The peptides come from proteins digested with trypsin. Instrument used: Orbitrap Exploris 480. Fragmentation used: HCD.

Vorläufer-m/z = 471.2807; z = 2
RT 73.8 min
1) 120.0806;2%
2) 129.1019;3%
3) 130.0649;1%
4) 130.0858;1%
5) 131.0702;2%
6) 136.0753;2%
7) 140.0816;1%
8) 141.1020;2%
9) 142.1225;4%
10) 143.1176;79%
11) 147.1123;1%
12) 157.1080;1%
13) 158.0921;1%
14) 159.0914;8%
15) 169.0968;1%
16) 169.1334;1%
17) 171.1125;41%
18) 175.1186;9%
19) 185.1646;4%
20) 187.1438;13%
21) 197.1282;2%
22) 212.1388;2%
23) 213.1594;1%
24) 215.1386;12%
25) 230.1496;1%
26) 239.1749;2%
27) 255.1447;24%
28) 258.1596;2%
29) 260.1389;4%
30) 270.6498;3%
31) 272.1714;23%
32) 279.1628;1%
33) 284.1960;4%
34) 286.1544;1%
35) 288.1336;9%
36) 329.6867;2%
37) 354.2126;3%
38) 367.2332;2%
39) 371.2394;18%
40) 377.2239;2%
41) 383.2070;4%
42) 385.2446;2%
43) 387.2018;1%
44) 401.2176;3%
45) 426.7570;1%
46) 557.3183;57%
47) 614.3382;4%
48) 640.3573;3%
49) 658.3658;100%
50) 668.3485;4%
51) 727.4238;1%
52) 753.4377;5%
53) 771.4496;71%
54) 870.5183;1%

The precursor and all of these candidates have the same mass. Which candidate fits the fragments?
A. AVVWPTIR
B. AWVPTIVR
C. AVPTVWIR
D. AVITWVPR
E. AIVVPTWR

Answer: D
Number of matched b and y ions: 4 for A, 2 for B, 4 for C, 12 for D and 5 for E.

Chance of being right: 0.99
Annotated peaks: y5 658.3658 | a2 143.1176 | y6 771.4496 | y4 557.3183 | b2 171.1125 | y2-NH3 255.1447 | y2 272.1714 | y3 371.2394 | int(IT-CO) 187.1438 | int(IT) 215.1386 | y1 175.1186 | int(TW) 288.1336 | immonium W 159.0914 | y6-H2O 753.4377 | int(TW-CO) 260.1389 | b3 284.1960 | int(VI-CO) 185.1646 | int(WVP) 383.2070 | y3-NH3 354.2126 | y5-H2O 640.3573 | y4-NH3++ 270.6498 | int(ITW) 401.2176 | int(VP) 197.1282 | y6-H2O++ 377.2239 | int(WV-CO) 258.1596 | b4 385.2446 | b4-H2O 367.2332 | y5++ 329.6867 | int(VP-CO) 169.1334 | int(WV) 286.1544 | y4++ 279.1628 | y1-NH3 158.0921 | int(TWV) 387.2018 | int(VI) 213.1594 | y7 870.5183 | y7-H2O++ 426.7570 | y1-H2O 157.1080